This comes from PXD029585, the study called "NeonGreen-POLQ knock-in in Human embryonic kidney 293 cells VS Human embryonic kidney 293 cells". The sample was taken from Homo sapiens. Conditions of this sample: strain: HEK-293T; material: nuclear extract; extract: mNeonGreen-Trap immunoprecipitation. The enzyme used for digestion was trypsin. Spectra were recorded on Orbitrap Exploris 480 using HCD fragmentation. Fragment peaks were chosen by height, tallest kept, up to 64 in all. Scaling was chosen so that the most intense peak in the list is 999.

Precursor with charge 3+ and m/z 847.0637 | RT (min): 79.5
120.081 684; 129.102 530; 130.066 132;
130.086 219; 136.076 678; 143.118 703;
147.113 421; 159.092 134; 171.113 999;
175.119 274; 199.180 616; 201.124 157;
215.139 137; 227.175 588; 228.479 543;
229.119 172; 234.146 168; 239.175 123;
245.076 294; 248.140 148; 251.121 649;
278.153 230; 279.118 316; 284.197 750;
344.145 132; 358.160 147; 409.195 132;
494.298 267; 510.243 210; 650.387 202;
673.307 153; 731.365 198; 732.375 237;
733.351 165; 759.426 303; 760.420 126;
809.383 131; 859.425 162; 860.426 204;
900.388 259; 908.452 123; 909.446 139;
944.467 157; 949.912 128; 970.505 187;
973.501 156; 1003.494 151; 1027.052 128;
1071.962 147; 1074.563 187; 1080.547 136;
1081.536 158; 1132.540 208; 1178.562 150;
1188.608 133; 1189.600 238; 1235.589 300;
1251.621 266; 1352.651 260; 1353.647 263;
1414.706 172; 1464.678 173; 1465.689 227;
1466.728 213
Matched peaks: 171.11: b2; 284.20: b3; 143.12: a2; 136.08: immonium Y; 129.10: y1-H2O; 147.11: y1; 1235.59: y11; 494.30: b5-H2O; 900.39: y16^2; 278.15: y2; 1465.69: y13 M+1; 130.09: y1-NH3; 510.24: y4; 1464.68: y13; 1081.54: y9; 944.47: b9; 673.31: y5; 1178.56: y10; 1071.96: y19^2; 358.16: int. IDE; 344.15: int. DEV; 409.20: y3; 949.91: y17^2
Leading candidate: AVLIDEVCTMNDGPHSALYTMMK
Match probability: 99%
Modified residues: none
Chemical formula: C108H175N27O35S4
Calculated monoisotopic mass: 2538.1627 Da
Precursor mass error: +2.6 ppm
Explained intensity: 43%
Precursor neutral mass: 2538.169 Da